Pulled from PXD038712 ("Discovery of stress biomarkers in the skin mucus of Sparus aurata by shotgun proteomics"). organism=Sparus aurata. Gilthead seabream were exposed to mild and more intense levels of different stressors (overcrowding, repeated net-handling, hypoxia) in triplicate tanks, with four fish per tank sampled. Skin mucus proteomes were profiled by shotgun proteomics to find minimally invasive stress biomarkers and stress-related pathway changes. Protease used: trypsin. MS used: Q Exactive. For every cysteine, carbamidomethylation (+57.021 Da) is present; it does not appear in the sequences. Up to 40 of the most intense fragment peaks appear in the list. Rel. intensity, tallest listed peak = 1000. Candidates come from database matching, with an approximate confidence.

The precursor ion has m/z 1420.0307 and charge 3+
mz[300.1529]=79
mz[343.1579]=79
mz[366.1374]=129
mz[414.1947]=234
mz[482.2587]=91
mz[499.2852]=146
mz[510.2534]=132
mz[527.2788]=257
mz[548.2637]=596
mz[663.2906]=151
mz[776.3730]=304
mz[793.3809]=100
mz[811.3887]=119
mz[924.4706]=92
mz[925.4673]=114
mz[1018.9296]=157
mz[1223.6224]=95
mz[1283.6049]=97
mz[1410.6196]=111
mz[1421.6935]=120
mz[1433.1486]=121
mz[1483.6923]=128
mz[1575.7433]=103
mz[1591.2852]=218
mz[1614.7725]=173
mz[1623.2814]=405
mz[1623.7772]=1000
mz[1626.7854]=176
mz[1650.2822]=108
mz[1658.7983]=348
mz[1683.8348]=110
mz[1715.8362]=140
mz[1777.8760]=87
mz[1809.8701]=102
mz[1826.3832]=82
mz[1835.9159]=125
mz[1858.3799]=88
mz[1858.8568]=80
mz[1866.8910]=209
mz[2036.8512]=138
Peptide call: AVENINSTIAPALVGQDVSVVEQERIDQMM(ox)LDLDGTENK
Estimated confidence: 55%
Alternatives: AVENINSTIAPALVGQDVSVVEQERIDQM(ox)MLDLDGTENK - 30%
Positional isomers that this scan does not fully resolve.
From protein: phosphopyruvate hydratase (eno1b, A0A671XLB5) | Location: 114-152 | Species: Sparus aurata | Precursor neutral mass: 4257.070 Da
What each peak is for the first candidate:
548.2637	y5
663.2906	y6 +D
776.3730	y7 +L
1410.6196	y12
1433.1486	y25++
1623.2814	y29++
1658.7983	y30++ +A
300.1529	b3 +AVE
414.1947	b4 +N
527.2788	b5 +I
1591.2852	y29-CH4SO++
1614.7725	y29-NH3++
1626.7854	y30-CH4SO++
1650.2822	y30-NH3++
510.2534	b5-NH3
811.3887	b8-H2O
924.4706	b9-H2O
499.2852	a5
343.1579	internal VEN
1623.7772	y29++ iso1